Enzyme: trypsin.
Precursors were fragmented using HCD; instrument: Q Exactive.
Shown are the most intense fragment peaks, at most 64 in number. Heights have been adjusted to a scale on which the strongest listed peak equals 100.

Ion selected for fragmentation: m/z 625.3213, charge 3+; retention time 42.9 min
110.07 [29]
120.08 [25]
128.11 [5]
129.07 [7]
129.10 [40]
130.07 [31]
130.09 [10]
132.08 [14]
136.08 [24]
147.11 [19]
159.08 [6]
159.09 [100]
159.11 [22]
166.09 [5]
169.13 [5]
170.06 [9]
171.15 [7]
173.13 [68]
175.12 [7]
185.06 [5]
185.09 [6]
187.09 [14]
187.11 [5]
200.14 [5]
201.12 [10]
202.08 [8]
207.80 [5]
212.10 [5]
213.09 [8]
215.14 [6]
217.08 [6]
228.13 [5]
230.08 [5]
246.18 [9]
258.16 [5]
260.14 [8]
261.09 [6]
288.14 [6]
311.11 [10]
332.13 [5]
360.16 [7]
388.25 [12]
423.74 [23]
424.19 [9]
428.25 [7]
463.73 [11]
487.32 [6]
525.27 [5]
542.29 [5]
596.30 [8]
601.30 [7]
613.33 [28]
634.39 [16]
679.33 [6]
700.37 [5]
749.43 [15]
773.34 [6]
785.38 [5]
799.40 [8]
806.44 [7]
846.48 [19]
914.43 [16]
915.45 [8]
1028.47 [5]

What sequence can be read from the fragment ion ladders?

Since the precursor at m/z 625.3213 has charge 3+, its neutral mass is 1872.942 Da.

With water plus a proton (19.018) as the starting point, the y ladder from the C-terminus reads:
y1 147.11: +128.09 = K
y2 246.18: +99.07 = V
y4 388.25: +142.07 = perhaps A + A
y5 487.32: +99.07 = V
y6 634.39: +147.07 = F
y7 749.43: +115.04 = D
y8 846.48: +97.05 = P
Whole peptide (MH+) minus the last y ion: 1027.47 = a stretch of undetermined residues

b series (read from the N-terminus; start 1.007, a proton):
b? 428.25: +427.24 = a stretch of undetermined residues
b? 542.29: +114.04 = N
b? 613.33: +71.04 = A
b? 914.43: +301.10 = tentatively D + W, order unknown
b? 1028.47: +114.04 = N

Sequence with mass gaps: [427.24 Da]NA[301.10 Da]NPDFV[142.07 Da]VK.

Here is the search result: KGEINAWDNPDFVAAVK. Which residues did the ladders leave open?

- KGEI: calculated 427.243, observed 427.24
- WD: calculated 301.106, observed 301.10
- AA: calculated 142.074, observed 142.07
Whole peptide: calculated 1872.937 Da, measured 1872.942.

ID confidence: 0.99
Annotation: imm(W) (159.09), y1-H2O (129.10), b6 (613.33), imm(F) (120.08), y8++ (423.74), y3++ (159.11), y1 (147.11), y8 (846.48), y6 (634.39), b8 (914.43), y7 (749.43), y4 (388.25), y1-NH3 (130.09), y2 (246.18), int PD (213.09), b6-NH3 (596.30), int DN-CO (202.08), b4 (428.25), int PDFVAA (601.30), int PDF (360.16), int PD-CO (185.09), y5 (487.32), int DN (230.08), b5-NH3 (525.27), b5 (542.29), b9 (1028.47), int IN (228.13), int IN-CO (200.14), int NP (212.10)